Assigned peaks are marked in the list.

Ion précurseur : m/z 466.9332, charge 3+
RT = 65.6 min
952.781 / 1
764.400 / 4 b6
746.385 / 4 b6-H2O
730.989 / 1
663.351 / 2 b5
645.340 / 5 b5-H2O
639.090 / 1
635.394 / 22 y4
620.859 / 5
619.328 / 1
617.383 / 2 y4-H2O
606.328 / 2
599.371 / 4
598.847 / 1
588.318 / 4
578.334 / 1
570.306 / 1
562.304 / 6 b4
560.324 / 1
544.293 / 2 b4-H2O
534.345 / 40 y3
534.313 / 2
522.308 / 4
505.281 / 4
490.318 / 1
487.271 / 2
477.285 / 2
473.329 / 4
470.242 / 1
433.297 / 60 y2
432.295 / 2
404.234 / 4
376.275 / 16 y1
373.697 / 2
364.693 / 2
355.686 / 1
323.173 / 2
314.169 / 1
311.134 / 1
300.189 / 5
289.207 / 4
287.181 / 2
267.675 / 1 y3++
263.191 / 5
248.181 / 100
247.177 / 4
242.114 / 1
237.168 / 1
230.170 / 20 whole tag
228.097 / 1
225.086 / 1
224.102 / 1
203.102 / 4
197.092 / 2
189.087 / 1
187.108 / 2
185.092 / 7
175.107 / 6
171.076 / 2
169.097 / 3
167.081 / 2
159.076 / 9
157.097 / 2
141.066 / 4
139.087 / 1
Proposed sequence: [+229.1629]-GTSSTTTTGK[+229.1629]
Chance of being right: 99%
Modifications: a TMT 6/10/11-plex tag on the N-terminus and a TMT 6/10/11-plex tag on K10
Formula: C52[13C]8H105N13[15N]2O22
Precursor error: +0.7 ppm
Explained intensity: 44%
Bond coverage: 6 of 9
Protein: Plasminogen (PLG, P00747)
Protein positions: 387-396
Taxon: Homo sapiens
Stretches of unproven order: G1-S4

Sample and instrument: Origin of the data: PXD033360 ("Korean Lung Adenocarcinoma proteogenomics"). The sample under study is from Homo sapiens. The sample: material: lung tissue; clinical group: never-smoker lung adenocarcinoma without EGFR or ALK alteration; extract: tryptic peptides, high-pH reversed-phase fraction, global proteome; fraction: 20. Cleavage enzyme: trypsin. MS/MS on Q Exactive, fragmentation by HCD.